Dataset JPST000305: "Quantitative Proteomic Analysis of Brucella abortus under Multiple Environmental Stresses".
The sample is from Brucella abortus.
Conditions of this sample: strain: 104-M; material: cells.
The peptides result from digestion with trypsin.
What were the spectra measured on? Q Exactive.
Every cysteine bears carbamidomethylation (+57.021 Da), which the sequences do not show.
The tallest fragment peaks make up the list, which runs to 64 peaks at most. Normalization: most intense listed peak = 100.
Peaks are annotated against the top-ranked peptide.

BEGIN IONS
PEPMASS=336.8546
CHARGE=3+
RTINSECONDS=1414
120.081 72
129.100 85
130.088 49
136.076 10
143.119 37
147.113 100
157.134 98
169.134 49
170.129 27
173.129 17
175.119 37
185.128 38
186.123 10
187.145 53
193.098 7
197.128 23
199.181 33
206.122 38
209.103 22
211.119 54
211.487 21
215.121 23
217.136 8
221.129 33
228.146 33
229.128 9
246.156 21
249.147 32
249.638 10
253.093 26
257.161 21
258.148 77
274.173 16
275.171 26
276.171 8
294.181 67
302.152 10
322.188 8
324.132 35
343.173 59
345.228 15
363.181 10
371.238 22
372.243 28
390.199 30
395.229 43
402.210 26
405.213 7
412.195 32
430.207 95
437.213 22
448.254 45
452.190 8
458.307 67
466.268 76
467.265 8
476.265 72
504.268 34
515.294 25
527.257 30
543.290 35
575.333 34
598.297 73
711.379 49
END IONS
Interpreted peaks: 147.113 = y1, 294.181 = y2, 395.229 = y3, 466.268 = y4, 228.146 = b2, 343.173 = b3, 430.207 = b4, 543.290 = b5, 130.088 = y1-NH3, 276.171 = y2-H2O, 448.254 = y4-H2O, 211.119 = b2-NH3, 412.195 = b4-H2O, 402.210 = a4, 515.294 = a5, 120.081 = imm. F
Sequence: ARN[+0.9840]SIATFK [99%]
Formula: C44H73N13O14; Theoretical neutral mass: 1007.5400 Da; Explained intensity: 36%; Bond coverage: 7 of 8; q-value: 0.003; From protein: Large ribosomal subunit protein uL5 (rplE, Q57CS0); Measured neutral mass: 1007.542 Da